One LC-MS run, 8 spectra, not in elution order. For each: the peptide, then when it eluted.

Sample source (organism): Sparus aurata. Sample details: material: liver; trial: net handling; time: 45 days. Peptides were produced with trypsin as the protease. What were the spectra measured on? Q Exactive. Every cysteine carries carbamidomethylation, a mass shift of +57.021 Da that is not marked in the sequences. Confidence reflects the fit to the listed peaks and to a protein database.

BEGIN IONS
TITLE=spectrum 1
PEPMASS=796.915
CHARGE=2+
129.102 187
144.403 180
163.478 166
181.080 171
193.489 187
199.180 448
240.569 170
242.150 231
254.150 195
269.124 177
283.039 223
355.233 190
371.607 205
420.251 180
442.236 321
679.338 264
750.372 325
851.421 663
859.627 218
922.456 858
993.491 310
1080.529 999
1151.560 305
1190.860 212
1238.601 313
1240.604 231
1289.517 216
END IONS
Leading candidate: LLQSASAATAATASSSR, probability 99%
Fragment assignments:
199.180: a2
242.150: LQ internal
355.233: b3
679.338: y7
750.372: y8
851.421: y9
922.456: y10
993.491: y11
1080.529: y12
1151.560: y13
1238.601: y14
Retention time: 36.4 min

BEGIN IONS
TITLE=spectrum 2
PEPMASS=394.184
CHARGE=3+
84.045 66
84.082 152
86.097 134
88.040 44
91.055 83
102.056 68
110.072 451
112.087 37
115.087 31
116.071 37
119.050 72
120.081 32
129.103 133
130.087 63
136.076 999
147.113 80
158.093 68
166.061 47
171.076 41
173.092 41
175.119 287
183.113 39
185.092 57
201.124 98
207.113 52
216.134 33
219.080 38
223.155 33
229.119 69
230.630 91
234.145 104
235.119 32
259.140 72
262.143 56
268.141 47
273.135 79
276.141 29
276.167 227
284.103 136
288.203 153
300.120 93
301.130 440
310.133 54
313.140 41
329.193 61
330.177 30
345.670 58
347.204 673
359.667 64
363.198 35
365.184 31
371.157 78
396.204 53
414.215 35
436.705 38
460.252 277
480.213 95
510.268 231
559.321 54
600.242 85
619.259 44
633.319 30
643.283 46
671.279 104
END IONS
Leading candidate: YHPSDAYATR, probability 99%
Fragment assignments:
88.040: imm. D
110.072: imm. H
112.087: imm. R-NH3
136.076: imm. Y
158.093: y1-NH3
173.092: AT internal
175.119: y1
185.092: PS internal
235.119: HP internal
259.140: y2-NH3
273.135: a2
276.167: y2
300.120: PSD internal
301.130: b2
329.193: y3-H2O
330.177: y3-NH3
347.204: y3
371.157: PSDA internal
510.268: y4
600.242: b5
643.283: a6
671.279: b6
Retention time: 20.7 min

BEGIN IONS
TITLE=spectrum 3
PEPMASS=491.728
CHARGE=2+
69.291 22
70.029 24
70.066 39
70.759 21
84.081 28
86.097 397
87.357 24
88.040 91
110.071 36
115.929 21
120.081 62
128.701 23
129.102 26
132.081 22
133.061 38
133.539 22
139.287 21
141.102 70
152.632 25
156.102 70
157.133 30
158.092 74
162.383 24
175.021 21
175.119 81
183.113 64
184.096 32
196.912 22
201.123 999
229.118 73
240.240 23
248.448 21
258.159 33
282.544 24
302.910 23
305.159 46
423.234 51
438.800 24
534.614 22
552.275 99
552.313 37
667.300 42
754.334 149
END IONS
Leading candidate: DISDETFR, probability 99%
Fragment assignments:
86.097: imm. L/I
88.040: a1
120.081: imm. F
158.092: y1-NH3
175.119: y1
201.123: a2
229.118: b2
305.159: y2-NH3
423.234: y3
552.275: y4
667.300: y5
754.334: y6
Retention time: 48.9 min

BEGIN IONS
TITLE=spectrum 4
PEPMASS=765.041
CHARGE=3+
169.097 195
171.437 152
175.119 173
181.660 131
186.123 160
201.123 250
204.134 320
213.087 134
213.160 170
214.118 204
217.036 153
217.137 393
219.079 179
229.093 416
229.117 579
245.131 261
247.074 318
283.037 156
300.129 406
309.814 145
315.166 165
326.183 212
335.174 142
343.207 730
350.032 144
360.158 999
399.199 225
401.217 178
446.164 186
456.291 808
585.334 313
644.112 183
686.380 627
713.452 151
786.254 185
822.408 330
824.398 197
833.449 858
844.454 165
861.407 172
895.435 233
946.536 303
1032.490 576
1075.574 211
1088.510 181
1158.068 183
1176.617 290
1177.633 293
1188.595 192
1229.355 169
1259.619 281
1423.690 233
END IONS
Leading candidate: LDMLVNNAYAGVHAVFENMGK, probability 99%
Fragment assignments:
186.123: y2-H2O
201.123: a2
204.134: y2
229.117: b2
300.129: NNA internal
335.174: y3
360.158: b3
399.199: VNNA internal
824.398: y7
861.407: y16 2+
895.435: y8
1032.490: y9
1088.510: b10-NH3
1259.619: y12
Retention time: 140.4 min

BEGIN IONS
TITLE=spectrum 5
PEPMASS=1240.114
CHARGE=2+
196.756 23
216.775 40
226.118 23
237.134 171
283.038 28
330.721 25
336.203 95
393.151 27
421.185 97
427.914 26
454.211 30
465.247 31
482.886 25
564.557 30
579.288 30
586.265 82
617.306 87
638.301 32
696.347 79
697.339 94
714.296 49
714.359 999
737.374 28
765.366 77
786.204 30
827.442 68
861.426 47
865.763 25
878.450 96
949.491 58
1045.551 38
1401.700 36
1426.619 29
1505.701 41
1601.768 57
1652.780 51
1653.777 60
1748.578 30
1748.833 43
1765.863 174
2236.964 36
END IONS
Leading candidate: VHVENWIAENQNAFLPPVCNK, probability 99%
Fragment assignments:
237.134: b2
336.203: b3
421.185: y3
454.211: PPVC internal
465.247: b4
579.288: b5
617.306: y5
697.339: y6-NH3
714.359: y6
737.374: a6
765.366: b6
827.442: y7
861.426: b7-NH3
878.450: b7
949.491: b8
1045.551: y9
1401.700: y12
1505.701: b13
1601.768: y14
1652.780: b14
1653.777: b14 isotope
1748.833: b15-NH3
1765.863: b15
Retention time: 110.8 min

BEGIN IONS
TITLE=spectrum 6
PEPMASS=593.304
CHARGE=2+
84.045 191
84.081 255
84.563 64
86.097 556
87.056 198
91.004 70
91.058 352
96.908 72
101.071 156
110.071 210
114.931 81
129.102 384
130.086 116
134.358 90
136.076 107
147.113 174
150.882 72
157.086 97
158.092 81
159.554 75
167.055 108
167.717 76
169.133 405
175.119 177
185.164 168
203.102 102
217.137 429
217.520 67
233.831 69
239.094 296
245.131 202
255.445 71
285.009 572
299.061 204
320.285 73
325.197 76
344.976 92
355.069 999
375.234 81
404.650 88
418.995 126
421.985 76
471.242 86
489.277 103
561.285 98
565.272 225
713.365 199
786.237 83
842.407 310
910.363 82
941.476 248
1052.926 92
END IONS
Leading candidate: LMVESHNSLR, probability 99%
Fragment assignments:
84.045: imm. E-H2O
86.097: imm. L/I
87.056: imm. N
110.071: imm. H
158.092: y1-NH3
175.119: y1
217.137: a2
245.131: b2
375.234: y3
471.242: y8 2+
489.277: y4
713.365: y6
842.407: y7
941.476: y8
Retention time: 25.4 min

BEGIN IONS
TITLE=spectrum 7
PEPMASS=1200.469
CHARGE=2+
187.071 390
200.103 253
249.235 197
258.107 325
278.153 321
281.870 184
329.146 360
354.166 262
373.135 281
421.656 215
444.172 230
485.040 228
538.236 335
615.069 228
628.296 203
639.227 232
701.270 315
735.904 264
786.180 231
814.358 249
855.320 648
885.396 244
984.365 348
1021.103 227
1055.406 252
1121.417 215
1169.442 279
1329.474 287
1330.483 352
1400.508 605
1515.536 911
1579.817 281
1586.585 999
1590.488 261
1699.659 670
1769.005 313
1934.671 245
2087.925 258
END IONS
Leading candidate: ADADAQELADACNAESDDMEMK, probability 99%
Fragment assignments:
187.071: b2
200.103: AQ internal
258.107: b3
278.153: y2
329.146: AQE internal
373.135: b4
444.172: b5
538.236: y4
701.270: b7
814.358: b8
855.320: y7
885.396: b9
984.365: y8
1055.406: y9
1169.442: y10
1329.474: y11
1330.483: y11 isotope
1400.508: y12
1515.536: y13
1586.585: y14
1699.659: y15
Retention time: 79.7 min

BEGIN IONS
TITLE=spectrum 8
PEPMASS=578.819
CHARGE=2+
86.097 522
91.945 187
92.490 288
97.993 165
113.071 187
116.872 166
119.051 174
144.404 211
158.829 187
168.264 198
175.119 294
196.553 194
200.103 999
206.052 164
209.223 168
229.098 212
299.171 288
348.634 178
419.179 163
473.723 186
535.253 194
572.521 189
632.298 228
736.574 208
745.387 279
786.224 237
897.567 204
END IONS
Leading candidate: AQVLLDNVER, probability 99%
Fragment assignments:
86.097: imm. L/I
175.119: y1
200.103: b2
299.171: b3
632.298: y5
745.387: y6
Retention time: 54.5 min